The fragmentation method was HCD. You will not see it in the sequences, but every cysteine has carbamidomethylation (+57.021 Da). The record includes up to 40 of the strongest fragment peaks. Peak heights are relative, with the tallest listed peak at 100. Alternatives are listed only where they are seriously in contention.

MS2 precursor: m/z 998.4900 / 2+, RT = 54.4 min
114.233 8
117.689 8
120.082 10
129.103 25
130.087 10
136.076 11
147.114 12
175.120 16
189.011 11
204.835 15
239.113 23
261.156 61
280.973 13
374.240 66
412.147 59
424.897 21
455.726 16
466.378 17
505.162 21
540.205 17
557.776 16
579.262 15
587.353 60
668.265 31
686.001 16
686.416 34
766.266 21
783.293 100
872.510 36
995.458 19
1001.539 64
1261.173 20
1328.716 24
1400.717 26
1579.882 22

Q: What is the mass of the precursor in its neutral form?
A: Subtract 1.00728 from the m/z and multiply the result by 2: 1994.965 Da.

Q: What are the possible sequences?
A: (-17.03)-QANDQQDLVEWVNVLNK (99%)

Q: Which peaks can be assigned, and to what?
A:
m/z 147.11: y1
m/z 261.16: y2
m/z 374.24: y3
m/z 587.35: y5
m/z 686.42: y6
m/z 872.51: y7
m/z 1001.54: y8
m/z 1328.72: y11
m/z 412.15: b4
m/z 540.21: b5
m/z 668.27: b6
m/z 783.29: b7
m/z 995.46: b9
m/z 129.10: y1-H2O
m/z 130.09: y1-NH3
m/z 766.27: b7-NH3

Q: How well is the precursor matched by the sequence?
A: Calculated m/z 998.4922 implies an error of -2.2 ppm.

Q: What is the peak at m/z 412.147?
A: Ion: b4. m/z: 412.147. Corresponds to the first 4 residues (QAND), charge 1+.